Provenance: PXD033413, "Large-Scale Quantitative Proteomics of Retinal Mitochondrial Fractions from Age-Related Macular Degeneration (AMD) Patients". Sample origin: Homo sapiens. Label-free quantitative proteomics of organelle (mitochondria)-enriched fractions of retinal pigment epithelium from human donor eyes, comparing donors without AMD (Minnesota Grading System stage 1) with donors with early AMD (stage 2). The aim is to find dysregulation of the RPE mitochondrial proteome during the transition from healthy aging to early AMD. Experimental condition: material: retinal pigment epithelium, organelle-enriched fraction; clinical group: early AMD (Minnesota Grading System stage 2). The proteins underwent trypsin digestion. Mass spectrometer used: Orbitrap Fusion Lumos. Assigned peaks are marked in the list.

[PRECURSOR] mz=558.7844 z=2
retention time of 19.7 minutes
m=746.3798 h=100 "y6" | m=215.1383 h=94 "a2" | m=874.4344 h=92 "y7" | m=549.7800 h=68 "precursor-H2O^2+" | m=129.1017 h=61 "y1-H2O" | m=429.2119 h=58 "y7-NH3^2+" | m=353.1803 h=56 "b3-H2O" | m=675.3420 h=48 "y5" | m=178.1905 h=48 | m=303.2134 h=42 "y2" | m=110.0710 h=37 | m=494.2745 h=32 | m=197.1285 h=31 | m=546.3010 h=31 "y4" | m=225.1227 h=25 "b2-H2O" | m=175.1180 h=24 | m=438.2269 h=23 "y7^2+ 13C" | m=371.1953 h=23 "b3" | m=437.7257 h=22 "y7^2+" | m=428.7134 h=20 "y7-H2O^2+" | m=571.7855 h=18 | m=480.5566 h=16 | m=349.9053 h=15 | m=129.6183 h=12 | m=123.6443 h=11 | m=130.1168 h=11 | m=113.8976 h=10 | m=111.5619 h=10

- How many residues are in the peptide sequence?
  9 residues long.

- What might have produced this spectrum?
  EIQAEQDRK
Estimated confidence: 0.99